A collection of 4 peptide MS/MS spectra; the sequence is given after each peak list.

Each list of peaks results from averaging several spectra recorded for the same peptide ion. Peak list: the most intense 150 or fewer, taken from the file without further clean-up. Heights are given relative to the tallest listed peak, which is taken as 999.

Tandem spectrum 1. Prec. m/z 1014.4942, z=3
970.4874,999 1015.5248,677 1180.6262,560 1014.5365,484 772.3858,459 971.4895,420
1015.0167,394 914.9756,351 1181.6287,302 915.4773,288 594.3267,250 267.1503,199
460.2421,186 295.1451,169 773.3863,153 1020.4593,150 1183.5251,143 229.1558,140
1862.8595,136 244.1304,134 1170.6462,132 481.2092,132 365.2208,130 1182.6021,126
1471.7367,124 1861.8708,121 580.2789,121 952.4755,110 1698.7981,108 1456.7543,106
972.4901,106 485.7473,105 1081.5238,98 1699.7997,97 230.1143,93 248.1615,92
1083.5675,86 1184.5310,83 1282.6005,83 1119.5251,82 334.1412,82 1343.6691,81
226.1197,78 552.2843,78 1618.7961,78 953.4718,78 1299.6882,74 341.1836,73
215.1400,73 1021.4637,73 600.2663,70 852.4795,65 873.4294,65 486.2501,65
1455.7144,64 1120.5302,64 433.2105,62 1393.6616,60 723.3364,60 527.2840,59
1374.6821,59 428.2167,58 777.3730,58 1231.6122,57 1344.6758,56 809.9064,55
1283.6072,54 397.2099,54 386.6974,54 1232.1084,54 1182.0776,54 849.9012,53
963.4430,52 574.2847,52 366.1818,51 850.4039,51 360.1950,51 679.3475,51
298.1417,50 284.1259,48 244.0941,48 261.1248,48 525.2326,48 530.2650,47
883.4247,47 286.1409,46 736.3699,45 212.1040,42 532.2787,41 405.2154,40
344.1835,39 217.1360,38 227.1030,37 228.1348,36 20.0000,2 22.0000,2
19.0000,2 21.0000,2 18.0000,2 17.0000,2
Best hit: FFADVVGPEHWGLNEYPIPTPTNPDTK
Estimated confidence: 99%
PTMs: none
Bonds covered: 16 of 26
Assigned peaks:
internal NP	212.10
internal PE	227.10
internal LN	228.13
internal NE	244.09
y2	248.16
internal YP	261.12
a2	267.15
internal GPE	284.13
internal ADV	286.14
b2	295.15
internal FAD	334.14
b3	366.18
y7++	386.70
internal PTPT	397.21
y8-H2O++	428.22
internal FADV	433.21
y4	460.24
b4	481.21
y9++	485.75
y9++ iso1	486.25
internal PTNPD	525.23
a5	552.28
y5	574.28
b5	580.28
b6	679.35
b7	736.37
y7	772.39
y7 iso1	773.39
b15++	849.90
b15++ iso1	850.40
y8	873.43
y9-H2O	952.48
y9-H2O iso1	953.47
y9	970.49
y9 iso1	971.49
y9 iso2	972.49
b10-H2O	1081.52
y10	1083.57
y11	1180.63
y11 iso1	1181.63
y21++	1182.08
y22++	1231.61
y22++ iso1	1232.11
b13	1455.71
b15	1698.80
b15 iso1	1699.80
b16	1861.87
b16 iso1	1862.86

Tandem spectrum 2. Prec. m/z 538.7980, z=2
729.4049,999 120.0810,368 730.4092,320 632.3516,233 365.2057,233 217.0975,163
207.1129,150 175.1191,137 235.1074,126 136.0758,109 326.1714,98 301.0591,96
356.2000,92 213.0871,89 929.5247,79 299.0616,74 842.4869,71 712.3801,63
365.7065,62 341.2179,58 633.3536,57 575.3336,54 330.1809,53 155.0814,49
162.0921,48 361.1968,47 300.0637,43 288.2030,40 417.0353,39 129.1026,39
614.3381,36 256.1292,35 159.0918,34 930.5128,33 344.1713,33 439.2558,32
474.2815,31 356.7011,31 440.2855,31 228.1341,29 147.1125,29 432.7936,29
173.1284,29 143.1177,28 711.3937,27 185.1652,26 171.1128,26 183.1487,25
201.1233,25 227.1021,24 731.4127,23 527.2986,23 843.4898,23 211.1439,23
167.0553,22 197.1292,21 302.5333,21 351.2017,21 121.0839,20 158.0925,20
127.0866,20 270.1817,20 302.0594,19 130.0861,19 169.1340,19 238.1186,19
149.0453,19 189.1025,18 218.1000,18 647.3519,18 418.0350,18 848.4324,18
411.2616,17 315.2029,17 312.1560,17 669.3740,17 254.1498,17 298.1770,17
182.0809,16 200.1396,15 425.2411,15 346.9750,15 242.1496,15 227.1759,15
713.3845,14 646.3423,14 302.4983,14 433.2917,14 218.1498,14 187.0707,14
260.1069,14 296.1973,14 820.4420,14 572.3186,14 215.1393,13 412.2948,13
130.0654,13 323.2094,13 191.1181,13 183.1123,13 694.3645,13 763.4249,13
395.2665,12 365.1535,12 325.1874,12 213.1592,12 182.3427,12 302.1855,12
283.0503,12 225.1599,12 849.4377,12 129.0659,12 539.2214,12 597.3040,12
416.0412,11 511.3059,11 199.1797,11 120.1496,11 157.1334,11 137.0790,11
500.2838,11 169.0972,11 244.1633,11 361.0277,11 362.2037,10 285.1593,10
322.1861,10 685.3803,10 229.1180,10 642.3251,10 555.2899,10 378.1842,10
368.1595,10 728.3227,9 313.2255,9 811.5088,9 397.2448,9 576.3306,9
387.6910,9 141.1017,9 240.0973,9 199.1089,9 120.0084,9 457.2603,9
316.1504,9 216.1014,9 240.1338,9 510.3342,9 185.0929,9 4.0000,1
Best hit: FSLPGTLWR
Estimated confidence: 99%
PTMs: none
Bonds covered: 8 of 8
Assigned peaks:
imm F	120.08
imm F iso1	121.08
internal PG-CO	127.09
internal PG	155.08
y1-NH3	158.09
imm W	159.09
internal SL-CO	173.13
y1	175.12
internal SL-H2O	183.11
internal LP-CO	183.15
internal TL-H2O	197.13
internal SL	201.12
a2	207.11
internal LP	211.14
internal TL	215.14
b2-H2O	217.10
b2-H2O iso1	218.10
b2	235.11
internal PGT-H2O	238.12
internal PGT	256.13
internal SLP	298.18
b3-H2O	330.18
y2-NH3	344.17
y6-H2O++	356.20
y6-H2O++ iso1	356.70
y2	361.20
y2 iso1	362.20
y6++	365.21
y6++ iso1	365.71
y3-NH3	457.26
y3	474.28
internal PGTLW	555.29
y4	575.33
y4 iso1	576.33
y5-H2O	614.34
y5	632.35
y5 iso1	633.35
y6-H2O	711.39
y6-NH3	712.38
y6-NH3 iso1	713.38
y6	729.40
y6 iso1	730.41
y6 iso2	731.41
y7	842.49
y7 iso1	843.49
y8	929.52
y8 iso1	930.51

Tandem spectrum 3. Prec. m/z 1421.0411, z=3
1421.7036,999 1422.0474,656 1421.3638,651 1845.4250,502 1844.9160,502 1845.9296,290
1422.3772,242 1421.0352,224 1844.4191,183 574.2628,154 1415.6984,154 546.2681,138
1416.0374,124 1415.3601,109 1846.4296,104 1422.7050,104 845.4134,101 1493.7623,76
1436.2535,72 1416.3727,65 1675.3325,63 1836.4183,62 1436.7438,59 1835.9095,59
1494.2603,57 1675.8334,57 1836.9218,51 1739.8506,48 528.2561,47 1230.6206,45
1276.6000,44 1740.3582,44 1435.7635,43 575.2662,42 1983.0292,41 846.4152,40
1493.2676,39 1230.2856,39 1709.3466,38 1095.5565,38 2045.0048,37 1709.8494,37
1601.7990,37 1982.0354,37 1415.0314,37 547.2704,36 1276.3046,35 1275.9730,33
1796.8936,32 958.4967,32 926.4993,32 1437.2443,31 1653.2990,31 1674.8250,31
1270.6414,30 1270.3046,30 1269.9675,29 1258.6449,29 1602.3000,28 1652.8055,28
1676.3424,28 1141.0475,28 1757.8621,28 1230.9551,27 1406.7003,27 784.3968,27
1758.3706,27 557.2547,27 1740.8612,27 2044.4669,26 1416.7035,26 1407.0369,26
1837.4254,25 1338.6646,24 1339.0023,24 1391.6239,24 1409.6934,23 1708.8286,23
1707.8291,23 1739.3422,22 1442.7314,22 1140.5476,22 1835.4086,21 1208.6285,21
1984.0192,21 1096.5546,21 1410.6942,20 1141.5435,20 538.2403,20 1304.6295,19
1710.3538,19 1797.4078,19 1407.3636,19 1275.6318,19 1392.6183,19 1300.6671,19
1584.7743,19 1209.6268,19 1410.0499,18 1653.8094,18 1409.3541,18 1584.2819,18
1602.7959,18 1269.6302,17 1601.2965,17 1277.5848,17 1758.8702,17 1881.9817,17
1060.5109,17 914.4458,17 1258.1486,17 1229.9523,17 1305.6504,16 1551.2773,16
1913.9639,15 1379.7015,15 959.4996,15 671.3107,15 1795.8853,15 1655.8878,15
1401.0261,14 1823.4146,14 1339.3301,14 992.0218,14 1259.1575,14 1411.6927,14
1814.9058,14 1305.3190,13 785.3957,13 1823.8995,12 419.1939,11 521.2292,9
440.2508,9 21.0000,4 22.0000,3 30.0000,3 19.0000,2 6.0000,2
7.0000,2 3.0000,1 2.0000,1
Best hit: FTTSHPIEFTDDIIEVYRDTPELVSFLHLPVQSGSDR
Estimated confidence: 90%
PTMs: none
Bonds covered: 15 of 36
Assigned peaks:
b4-H2O	419.19
y5	521.23
a5	546.27
a5 iso1	547.27
b5	574.26
b5 iso1	575.27
b6	671.31
b7	784.40
b7 iso1	785.40
y8	845.41
y8 iso1	846.42
b16-H2O++	914.45
y9	958.50
y9 iso1	959.50
b9	1060.51
y10	1095.56
y10 iso1	1096.55
b19++	1140.55
b19++ iso1	1141.05
b19++ iso2	1141.54
y11	1208.63
y11 iso1	1209.63
y22++	1258.15
y22++ iso1	1258.64
y22++ iso2	1259.16
b11	1276.60
b11 iso1	1277.58
y12-NH3	1338.66
b12	1391.62
b12 iso1	1392.62
parent-H2O+++	1415.03
parent-NH3+++	1415.36
parent-NH3+++ iso1	1415.70
parent-NH3+++ iso2	1416.04
parent-NH3+++ iso3	1416.37
parent+++	1421.04
parent+++ iso1	1421.36
parent+++ iso2	1421.70
parent+++ iso3	1422.05
y25++	1435.76
y25++ iso1	1436.25
y25++ iso2	1436.74
y25++ iso3	1437.24
y13	1442.73
y26++	1493.27
y26++ iso1	1493.76
y26++ iso2	1494.26
y28++	1601.30
y28++ iso1	1601.80
y28++ iso2	1602.30
y28++ iso3	1602.80
y29++	1674.83
y29++ iso1	1675.33
y29++ iso2	1675.83
y29++ iso3	1676.34
y30++	1739.34
y30++ iso1	1739.85
y30++ iso2	1740.36
y30++ iso3	1740.86
y31++	1795.89
y32-H2O++	1835.41
y32-NH3++	1835.91
y32-NH3++ iso1	1836.42
y32-NH3++ iso2	1836.92
y32-NH3++ iso3	1837.43
y32++	1844.42
y32++ iso1	1844.92
y32++ iso2	1845.43
y32++ iso3	1845.93
y18	1982.04
y18 iso1	1983.03
y18 iso2	1984.02

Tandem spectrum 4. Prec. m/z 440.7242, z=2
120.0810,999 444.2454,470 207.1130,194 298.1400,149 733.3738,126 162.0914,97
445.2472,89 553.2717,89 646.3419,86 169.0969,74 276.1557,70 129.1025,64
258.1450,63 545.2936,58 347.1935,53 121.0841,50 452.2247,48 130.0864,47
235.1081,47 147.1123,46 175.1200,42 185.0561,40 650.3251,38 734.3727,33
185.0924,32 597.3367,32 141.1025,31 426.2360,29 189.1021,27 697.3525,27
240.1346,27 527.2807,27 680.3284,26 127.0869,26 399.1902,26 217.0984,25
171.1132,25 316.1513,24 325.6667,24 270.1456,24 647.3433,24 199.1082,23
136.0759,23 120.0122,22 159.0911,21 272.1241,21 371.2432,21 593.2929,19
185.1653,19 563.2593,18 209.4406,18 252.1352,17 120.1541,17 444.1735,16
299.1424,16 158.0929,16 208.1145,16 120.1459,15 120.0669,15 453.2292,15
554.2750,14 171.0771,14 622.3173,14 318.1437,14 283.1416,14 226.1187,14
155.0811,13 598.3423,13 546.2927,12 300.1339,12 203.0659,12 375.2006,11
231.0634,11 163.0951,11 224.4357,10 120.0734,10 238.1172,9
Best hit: FSTTPAEK
Estimated confidence: 99%
PTMs: none
Bonds covered: 7 of 7
Assigned peaks:
imm F	120.08
imm F iso1	121.08
y1-H2O	129.10
y1-NH3	130.09
internal PA-CO	141.10
y1	147.11
internal PA	169.10
internal TP-CO	171.11
internal TP	199.11
a2	207.11
a2 iso1	208.11
b2-H2O	217.10
b2	235.11
internal TPA-H2O	252.14
y2-H2O	258.15
internal TPA	270.15
y2	276.16
internal PAE	298.14
internal PAE iso1	299.14
b3-H2O	318.14
y3	347.19
internal TPAE	399.19
y4-H2O	426.24
y4	444.25
y4 iso1	445.25
y5-H2O	527.28
y5	545.29
y5 iso1	546.29
y6	646.34
y6 iso1	647.34
y7	733.37
y7 iso1	734.37

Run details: The sample was prepared from Escherichia coli. Fragmentation mode: HCD.